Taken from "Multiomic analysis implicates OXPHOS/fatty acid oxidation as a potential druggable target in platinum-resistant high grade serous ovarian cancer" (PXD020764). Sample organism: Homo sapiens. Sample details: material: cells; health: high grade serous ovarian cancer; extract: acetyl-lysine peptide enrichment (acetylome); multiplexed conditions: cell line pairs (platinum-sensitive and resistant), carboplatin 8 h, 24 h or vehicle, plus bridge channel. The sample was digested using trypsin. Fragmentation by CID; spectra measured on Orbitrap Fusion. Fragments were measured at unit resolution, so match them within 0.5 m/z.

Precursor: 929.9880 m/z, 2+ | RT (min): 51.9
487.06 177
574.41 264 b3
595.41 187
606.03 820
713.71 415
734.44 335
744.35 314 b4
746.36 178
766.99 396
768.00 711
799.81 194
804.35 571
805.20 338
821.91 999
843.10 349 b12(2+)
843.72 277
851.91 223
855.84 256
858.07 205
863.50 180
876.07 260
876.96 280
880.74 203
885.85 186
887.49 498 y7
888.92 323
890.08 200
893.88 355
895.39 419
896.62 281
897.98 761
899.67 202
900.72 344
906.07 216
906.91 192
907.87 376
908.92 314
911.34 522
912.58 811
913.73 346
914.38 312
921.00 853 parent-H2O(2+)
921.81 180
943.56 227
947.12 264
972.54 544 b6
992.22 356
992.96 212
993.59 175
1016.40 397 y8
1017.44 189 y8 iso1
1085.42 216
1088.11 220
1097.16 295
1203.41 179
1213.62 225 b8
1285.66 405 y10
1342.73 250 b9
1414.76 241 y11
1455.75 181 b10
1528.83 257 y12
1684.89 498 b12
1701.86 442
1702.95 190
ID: [+229.1629]-TNEK[+42.0106]VELQELNDR
P(correct): 99%
Modified residues: a TMT 6/10/11-plex tag on the N-terminus and acetylation on K4
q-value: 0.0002
Neutral mass: 1857.961 Da